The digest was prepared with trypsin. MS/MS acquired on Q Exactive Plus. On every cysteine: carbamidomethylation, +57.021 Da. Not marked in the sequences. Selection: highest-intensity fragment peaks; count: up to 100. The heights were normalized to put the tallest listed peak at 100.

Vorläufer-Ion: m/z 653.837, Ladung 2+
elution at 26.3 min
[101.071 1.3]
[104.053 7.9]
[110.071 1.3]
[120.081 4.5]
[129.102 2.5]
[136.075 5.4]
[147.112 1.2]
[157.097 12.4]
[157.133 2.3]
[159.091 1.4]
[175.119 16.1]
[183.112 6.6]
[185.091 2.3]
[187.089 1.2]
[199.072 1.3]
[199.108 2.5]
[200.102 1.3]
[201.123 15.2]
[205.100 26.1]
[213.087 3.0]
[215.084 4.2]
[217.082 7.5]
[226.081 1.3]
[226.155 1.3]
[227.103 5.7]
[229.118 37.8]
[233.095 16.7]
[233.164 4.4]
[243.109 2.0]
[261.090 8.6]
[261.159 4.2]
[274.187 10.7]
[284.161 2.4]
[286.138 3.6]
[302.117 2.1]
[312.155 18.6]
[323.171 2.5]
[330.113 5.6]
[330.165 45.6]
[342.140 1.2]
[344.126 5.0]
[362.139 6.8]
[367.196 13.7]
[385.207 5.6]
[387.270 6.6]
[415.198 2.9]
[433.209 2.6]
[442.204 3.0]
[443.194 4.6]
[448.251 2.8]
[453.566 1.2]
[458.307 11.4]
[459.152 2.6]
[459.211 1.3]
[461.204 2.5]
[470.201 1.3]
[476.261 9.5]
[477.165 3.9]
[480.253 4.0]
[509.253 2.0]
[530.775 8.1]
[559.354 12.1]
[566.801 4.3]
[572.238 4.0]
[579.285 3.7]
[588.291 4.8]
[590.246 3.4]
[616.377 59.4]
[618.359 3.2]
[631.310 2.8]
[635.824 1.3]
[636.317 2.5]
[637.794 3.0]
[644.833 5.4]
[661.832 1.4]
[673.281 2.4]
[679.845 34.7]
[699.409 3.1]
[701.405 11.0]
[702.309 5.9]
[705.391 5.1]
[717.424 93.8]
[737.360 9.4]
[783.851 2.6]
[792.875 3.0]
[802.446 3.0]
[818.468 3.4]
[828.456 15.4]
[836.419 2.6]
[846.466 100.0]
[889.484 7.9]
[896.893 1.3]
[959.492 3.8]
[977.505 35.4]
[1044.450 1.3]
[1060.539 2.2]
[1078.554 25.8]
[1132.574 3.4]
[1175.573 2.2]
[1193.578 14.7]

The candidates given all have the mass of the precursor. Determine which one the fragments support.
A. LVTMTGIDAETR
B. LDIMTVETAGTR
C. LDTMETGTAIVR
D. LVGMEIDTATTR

Selected: C, LDTMETGTAIVR.

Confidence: 99%
Annotation:
  846.47 y8+
  717.42 y7+
  616.38 y6+
  330.17 b3+
  229.12 b2+
  977.51 y9+
  205.10 int TM-CO
  1078.55 y10+
  312.16 b3-H2O+
  233.10 int TM
  175.12 y1+
  828.46 y8-H2O+
  201.12 a2+
  1193.58 y11+
  559.35 y5+
  458.31 y4+
  274.19 y2+
  261.09 int ME
  530.78 y10-H2O++
  104.05 imm(M)
  217.08 int DT
  362.14 int TME
  387.27 y3+
  644.83 precursor-H2O++
  344.13 int TME-H2O
  588.29 y11-H2O++
  443.19 b4-H2O+
  215.08 int TM-H2O
  572.24 b5-H2O+
  480.25 y9-H2O++
  477.17 int DTME
  959.49 y9-H2O+
  590.25 b5+
  699.41 y7-H2O+
  433.21 a4+
  461.20 b4+
  673.28 b6-H2O+
  1060.54 y10-H2O+
  1175.57 y11-H2O+
  199.07 int DT-H2O